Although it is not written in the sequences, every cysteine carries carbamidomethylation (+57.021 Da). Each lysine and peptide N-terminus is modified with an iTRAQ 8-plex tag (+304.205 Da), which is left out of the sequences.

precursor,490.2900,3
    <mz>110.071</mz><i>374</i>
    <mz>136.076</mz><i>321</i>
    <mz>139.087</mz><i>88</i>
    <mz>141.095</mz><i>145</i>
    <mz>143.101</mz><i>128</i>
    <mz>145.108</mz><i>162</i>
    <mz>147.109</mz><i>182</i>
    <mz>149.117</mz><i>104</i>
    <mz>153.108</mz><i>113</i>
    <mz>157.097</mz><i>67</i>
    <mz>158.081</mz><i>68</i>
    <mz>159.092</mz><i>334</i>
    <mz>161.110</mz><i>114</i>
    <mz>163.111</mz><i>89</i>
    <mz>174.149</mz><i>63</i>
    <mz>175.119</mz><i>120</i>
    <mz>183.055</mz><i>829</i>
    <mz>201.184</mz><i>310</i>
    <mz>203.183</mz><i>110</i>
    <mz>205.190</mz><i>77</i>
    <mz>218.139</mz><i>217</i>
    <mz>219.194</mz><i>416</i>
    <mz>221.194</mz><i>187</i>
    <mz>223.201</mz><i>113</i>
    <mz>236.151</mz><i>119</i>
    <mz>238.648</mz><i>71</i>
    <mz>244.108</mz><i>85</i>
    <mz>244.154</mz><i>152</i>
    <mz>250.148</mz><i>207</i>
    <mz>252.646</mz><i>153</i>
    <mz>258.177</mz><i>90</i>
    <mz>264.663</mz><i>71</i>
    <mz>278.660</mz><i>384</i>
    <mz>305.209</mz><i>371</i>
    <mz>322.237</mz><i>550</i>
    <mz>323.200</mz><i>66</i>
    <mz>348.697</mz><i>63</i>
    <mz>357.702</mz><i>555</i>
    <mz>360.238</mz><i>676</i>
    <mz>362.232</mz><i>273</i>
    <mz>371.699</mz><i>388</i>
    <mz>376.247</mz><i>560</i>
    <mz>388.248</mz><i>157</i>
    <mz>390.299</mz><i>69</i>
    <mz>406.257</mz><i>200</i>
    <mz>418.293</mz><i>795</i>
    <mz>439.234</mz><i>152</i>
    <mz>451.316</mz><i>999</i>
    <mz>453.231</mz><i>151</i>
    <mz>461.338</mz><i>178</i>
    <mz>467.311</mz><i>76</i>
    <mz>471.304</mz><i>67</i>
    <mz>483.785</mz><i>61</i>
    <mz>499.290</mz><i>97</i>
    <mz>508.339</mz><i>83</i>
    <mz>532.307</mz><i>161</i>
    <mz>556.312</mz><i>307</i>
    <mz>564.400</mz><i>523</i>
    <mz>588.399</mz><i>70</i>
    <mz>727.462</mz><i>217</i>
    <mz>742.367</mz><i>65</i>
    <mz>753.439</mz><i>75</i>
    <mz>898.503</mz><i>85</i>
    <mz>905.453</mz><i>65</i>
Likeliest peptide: GHGWYIK (confidence 0.99)
Modifications: only the fixed ones
Elemental formula: C56[13C]14H105N17[15N]2O15
Precursor mass error: +2.3 ppm
Matched intensity: 35%
Cleavages seen: 6 of 6
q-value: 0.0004
Source protein: PPIase cyclophilin-type domain-containing protein (PTTT1_LOCUS35098, A0A8J9X5N2)
Protein positions: 38-44
Matched peaks: 110.071 [immonium H], 136.076 [immonium Y], 159.092 [immonium W], 250.148 [b2++], 278.660 [b3++], 305.209 [tag ion], 362.232 [b1], 371.699 [b4++], 451.316 [y1], 453.231 [b5++], 499.290 [b2], 556.312 [b3], 564.400 [y2], 727.462 [y3], 905.453 [b5]

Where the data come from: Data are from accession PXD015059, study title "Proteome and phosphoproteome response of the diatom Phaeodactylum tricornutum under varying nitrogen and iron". This sample is of Phaeodactylum tricornutum origin. Conditions of this sample: material: cells. Digest: trypsin. Mass spectrometer used: LTQ Orbitrap Velos.